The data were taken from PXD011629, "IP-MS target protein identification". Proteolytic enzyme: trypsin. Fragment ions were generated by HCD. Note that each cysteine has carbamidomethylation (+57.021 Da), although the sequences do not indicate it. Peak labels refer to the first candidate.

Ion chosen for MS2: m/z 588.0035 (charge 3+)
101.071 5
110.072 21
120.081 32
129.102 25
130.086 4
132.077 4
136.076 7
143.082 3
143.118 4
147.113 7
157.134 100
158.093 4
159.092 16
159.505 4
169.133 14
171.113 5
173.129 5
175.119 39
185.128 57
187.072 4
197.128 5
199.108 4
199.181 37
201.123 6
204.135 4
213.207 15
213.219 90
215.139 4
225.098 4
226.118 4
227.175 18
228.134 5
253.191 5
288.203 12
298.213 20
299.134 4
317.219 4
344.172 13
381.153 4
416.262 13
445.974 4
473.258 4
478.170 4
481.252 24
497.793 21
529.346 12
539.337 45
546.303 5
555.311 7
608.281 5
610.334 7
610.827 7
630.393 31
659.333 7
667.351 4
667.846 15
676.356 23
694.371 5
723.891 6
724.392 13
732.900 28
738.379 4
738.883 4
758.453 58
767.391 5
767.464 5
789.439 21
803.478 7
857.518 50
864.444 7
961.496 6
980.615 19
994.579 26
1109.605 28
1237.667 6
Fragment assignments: y1 = 175.119, y2 = 288.203, y3 = 416.262, y4 = 529.346, y7 = 857.518, y8 = 994.579, y8++ = 497.793, y11++ = 676.356, y12++ = 732.900, y13++ = 789.439, b2 = 185.128, b3 = 298.213, y1-NH3 = 158.093, y9-NH3++ = 546.303, y10-NH3++ = 610.334, y11-H2O++ = 667.351, y11-NH3++ = 667.846, y12-H2O++ = 723.891, y12-NH3++ = 724.392, a2 = 157.134, int. SL-CO = 173.129, int. LL-CO = 199.181, int. SL = 201.123, int. LL = 227.175, immonium Q = 101.071, immonium H = 110.072
Peptide: ALLLDQNHIQSLQLR
Probability: 0.99
Monoisotopic mass: 1760.9897 Da
Precursor error: -0.6 ppm
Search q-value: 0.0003
From protein: Tetratricopeptide repeat protein 13 precursor (ttc13, B3DIY5)
Protein's organism: Danio rerio
Precursor neutral mass: 1760.989 Da
Order taken from the database: A1-L2, D5-N7, I9-S11